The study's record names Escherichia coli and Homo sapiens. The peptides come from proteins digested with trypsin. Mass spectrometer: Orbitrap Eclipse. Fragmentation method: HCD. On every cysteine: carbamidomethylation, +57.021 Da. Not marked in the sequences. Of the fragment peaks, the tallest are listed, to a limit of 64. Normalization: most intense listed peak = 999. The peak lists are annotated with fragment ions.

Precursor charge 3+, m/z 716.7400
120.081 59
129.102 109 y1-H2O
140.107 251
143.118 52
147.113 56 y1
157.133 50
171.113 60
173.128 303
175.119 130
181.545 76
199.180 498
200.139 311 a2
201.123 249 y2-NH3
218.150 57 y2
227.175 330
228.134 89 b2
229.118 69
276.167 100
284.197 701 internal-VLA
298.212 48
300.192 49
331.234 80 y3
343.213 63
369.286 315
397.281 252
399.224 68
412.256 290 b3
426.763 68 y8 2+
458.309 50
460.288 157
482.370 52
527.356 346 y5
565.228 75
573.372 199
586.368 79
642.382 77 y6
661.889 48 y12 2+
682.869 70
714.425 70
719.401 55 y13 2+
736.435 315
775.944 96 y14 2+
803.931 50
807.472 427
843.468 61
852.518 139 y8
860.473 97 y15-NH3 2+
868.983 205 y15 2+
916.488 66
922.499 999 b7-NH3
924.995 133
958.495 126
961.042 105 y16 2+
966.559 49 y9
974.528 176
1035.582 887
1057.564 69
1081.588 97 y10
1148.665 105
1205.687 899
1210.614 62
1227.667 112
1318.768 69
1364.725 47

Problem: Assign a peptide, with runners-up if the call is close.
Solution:
1. NLK[Propionyl]WLDLKDNPLDPVLAK (90%)

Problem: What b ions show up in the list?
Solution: b2 and b3.

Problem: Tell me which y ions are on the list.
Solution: y1, y2, y3, y5, y6, y8, y9, y10, y12, y13, y14, y15 and y16.

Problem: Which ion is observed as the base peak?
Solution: m/z 922.499 = b7-NH3; the first 7 residues (NLKWLDL), charge 1+ after loss of ammonia.

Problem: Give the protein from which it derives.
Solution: Leucine-rich repeat-containing protein 59 (LRRC59, Q96AG4, Homo sapiens), residues 109 to 126.